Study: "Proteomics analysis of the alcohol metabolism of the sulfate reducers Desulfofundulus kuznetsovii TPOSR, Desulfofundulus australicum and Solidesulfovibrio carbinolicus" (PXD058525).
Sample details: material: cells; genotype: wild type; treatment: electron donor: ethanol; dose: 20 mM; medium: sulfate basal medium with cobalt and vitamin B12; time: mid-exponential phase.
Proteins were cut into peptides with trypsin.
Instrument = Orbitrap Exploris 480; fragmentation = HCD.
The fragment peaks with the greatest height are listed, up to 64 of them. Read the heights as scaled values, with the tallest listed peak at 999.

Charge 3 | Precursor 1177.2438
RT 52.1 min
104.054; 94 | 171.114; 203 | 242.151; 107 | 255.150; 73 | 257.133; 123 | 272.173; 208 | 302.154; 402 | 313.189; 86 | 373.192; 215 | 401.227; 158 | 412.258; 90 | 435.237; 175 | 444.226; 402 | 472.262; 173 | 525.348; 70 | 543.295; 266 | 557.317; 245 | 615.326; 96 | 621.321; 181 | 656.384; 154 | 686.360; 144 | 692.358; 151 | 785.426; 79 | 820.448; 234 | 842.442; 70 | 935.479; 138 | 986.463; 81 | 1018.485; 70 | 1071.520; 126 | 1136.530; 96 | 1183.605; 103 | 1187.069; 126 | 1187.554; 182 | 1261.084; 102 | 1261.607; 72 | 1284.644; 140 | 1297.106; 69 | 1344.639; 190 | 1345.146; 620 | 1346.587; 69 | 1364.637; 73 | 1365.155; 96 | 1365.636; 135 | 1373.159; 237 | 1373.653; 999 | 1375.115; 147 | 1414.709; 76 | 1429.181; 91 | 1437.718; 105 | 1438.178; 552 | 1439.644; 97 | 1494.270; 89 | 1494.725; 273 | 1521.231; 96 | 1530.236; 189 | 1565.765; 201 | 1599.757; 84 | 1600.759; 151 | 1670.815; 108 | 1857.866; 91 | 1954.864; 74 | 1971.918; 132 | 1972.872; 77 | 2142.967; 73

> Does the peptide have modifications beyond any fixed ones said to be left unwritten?
No modification to report.

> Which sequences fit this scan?
  VAMVAALEGPAFTMAVNGEAWETTFDKAWYPR 99%

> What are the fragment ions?
104.054 M immonium | 171.114 b(2) | 242.151 int(VAA) | 255.150 y(2)-NH3 | 272.173 y(2) | 302.154 b(3) | 373.192 int(AMVA) | 401.227 b(4) | 435.237 y(3) | 472.262 b(5) | 543.295 b(6) | 621.321 y(4) | 656.384 b(7) | 692.358 y(5) | 785.426 b(8) | 820.448 y(6) | 842.442 b(9) | 935.479 y(7) | 1136.530 y(19)^2 | 1183.605 y(9) | 1187.069 y(20)^2 | 1284.644 y(10) | 1344.639 y(23)^2 | 1364.637 y(24)-NH3^2 | 1373.159 y(24)^2 | 1429.181 y(25)-NH3^2 | 1521.231 y(27)-NH3^2 | 1599.757 y(12) | 1600.759 y(12) 13C | 1670.815 y(13)

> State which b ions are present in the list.
b2, b3, b4, b5, b6, b7, b8 and b9.

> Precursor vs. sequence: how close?
A theoretical m/z of 1177.2355 puts the error at +7.1 ppm.

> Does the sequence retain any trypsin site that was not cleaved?
The missed-cleavage count is 1, with no cut after K27.